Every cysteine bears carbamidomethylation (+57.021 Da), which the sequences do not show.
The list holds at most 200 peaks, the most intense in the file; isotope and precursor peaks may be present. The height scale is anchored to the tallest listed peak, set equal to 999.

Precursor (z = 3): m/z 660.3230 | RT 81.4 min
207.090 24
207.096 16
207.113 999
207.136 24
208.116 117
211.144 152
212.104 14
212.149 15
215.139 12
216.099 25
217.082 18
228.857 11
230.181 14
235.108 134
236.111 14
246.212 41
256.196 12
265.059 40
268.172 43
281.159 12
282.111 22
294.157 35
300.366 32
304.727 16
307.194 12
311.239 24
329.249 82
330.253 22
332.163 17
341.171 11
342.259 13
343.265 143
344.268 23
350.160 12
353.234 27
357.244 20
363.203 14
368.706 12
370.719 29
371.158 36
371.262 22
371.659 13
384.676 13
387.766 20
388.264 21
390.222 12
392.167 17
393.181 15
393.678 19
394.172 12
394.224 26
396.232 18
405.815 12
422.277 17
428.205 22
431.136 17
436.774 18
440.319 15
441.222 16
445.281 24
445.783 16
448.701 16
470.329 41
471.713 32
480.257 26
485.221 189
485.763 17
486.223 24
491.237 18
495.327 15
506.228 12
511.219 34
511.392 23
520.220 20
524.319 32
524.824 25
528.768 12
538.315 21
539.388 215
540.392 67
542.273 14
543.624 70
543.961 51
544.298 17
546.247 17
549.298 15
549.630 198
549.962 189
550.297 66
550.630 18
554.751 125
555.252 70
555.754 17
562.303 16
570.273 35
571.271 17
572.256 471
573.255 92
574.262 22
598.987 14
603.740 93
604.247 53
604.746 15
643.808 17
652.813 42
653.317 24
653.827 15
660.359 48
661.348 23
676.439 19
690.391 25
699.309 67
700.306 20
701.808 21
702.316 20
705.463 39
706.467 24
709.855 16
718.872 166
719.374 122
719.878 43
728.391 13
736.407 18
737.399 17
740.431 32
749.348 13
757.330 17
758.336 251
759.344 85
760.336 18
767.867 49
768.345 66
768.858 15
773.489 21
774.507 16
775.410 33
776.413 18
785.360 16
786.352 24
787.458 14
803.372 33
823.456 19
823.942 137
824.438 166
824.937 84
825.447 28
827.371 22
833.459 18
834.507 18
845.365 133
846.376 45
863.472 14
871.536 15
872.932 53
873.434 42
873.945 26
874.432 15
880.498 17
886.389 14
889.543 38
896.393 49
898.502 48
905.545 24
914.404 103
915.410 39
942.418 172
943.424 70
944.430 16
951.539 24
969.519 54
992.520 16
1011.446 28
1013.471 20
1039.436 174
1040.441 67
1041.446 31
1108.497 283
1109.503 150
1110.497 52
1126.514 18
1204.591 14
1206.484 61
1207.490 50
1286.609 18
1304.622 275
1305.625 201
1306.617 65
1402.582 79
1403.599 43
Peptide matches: {"SFPIK(+4.03)PVPS(+79.97)PSWSGSCR(+6.02)": "99%"}
Molecular formula: C79[13C]6H126[2H]4N23O27PS
Precursor error: +2.8 ppm
Bond coverage: 12 of 16
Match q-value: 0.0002
Protein match: Sentrin-specific protease 1 (SENP1, Q9P0U3)
Location: 149-165
Organism: Homo sapiens
Precursor neutral mass: 1977.947 Da
Stretches of unproven order: S1-F2, P6-V7, P8-S9, C16-R17
Peaks accounted for:
207.113 → a2
572.256 → y5
1108.497 → y10-H3PO4
1304.622 → y12-H3PO4
758.336 → y6
539.388 → internal PIK(+4.03)PV
1305.625 → y12-H3PO4 isotope
485.221 → y4
942.418 → y8
824.438 → y15-H3PO4++ isotope
718.872 → y13-H3PO4++
211.144 → internal PI
1109.503 → y10-H3PO4 isotope
343.265 → internal PIK(+4.03)
823.942 → y15-H3PO4++
235.108 → b2
845.365 → y7
554.751 → y10-H3PO4++
719.374 → y13-H3PO4++ isotope
208.116 → a2 isotope
603.740 → y10++
573.255 → y5 isotope
759.344 → y6 isotope
824.937 → y15-H3PO4++ 2nd isotope
329.249 → internal K(+4.03)PV
1402.582 → y12
555.252 → y10-H3PO4++ isotope
943.424 → y8 isotope
540.392 → internal PIK(+4.03)PV isotope
1306.617 → y12-H3PO4 2nd isotope
1206.484 → y10
604.247 → y10++ isotope
872.932 → y15++
1110.497 → y10-H3PO4 2nd isotope
1207.490 → y10 isotope
767.867 → y13++
719.878 → y13-H3PO4++ 2nd isotope
873.434 → y15++ isotope
652.813 → y12-H3PO4++
246.212 → internal IK(+4.03)
265.059 → internal PS(+79.97)
371.158 → y6-NH3++
775.410 → y14-H3PO4++
471.713 → y8++
1011.446 → y9-H3PO4
486.223 → y4 isotope
653.317 → y12-H3PO4++ isotope
344.268 → internal PIK(+4.03) isotope
574.262 → y5 2nd isotope
330.253 → internal K(+4.03)PV isotope
827.371 → y7-H2O
428.205 → y3
701.808 → y12++
773.489 → b7
702.316 → y12++ isotope
332.163 → b3
555.754 → y10-H3PO4++ 2nd isotope
944.430 → y8 2nd isotope
440.319 → internal PIK(+4.03)P
212.149 → internal PI isotope
604.746 → y10++ 2nd isotope
230.181 → internal K(+4.03)P
1204.591 → b11-NH3
236.111 → b2 isotope
371.659 → y6-NH3++ isotope
506.228 → y9-H3PO4++
341.171 → y2

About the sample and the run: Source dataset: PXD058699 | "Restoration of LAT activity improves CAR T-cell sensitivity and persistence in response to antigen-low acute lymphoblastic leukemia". The biological source of the sample is Homo sapiens. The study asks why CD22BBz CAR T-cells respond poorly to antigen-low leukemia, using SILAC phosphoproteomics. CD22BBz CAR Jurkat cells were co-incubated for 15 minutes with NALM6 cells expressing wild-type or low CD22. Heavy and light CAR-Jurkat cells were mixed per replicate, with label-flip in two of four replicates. Experimental condition: strain: Jurkat (CD22BBz CAR clone) co-incubated with NALM6; material: cells; time: 15 min co-incubation; extract: phosphopeptides (TiO2 and Fe-NTA enrichment); fraction: high pH fraction 11. Peptides were produced with trypsin as the protease. Instrument and fragmentation method: Q Exactive HF-X, HCD.